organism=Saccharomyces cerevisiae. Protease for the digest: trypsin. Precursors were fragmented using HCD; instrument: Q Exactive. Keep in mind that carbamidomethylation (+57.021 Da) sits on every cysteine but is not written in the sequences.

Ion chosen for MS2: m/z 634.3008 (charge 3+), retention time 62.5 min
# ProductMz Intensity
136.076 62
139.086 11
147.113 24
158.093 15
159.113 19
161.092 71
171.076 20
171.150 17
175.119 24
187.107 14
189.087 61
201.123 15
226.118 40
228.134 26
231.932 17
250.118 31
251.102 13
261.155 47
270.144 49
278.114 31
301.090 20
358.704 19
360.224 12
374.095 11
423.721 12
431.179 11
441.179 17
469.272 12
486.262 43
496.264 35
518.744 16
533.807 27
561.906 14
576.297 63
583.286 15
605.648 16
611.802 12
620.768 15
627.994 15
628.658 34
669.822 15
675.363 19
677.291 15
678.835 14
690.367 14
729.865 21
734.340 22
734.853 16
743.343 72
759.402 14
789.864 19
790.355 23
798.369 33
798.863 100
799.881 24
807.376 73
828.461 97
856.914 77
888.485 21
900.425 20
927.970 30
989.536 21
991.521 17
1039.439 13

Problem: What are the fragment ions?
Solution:
- 147.113: y1
- 261.155: y2
- 360.224: y3
- 576.297: y5
- 675.363: y6
- 888.485: y8
- 989.536: y9
- 743.343: y13²⁺
- 807.376: y14²⁺
- 856.914: y15²⁺
- 900.425: y16²⁺
- 189.087: b2
- 486.262: y9-H2O²⁺
- 669.822: y12-H2O²⁺
- 734.340: y13-H2O²⁺
- 798.369: y14-H2O²⁺
- 798.863: y14-NH3²⁺
- 171.076: b2-H2O
- 270.144: b3-H2O
- 161.092: a2
- 159.113: int. SV-CO
- 187.107: int. SV
- 228.134: int. VQ

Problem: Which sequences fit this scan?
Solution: TSVQEDDHTNVVSEVNK, near certain, 99%

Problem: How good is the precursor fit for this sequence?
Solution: The error is -0.2 ppm, given a calculated m/z of 634.3009.

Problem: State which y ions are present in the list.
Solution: y1, y2, y3, y5, y6, y8, y9, y13, y14, y15 and y16.

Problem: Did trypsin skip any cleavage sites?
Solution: Zero.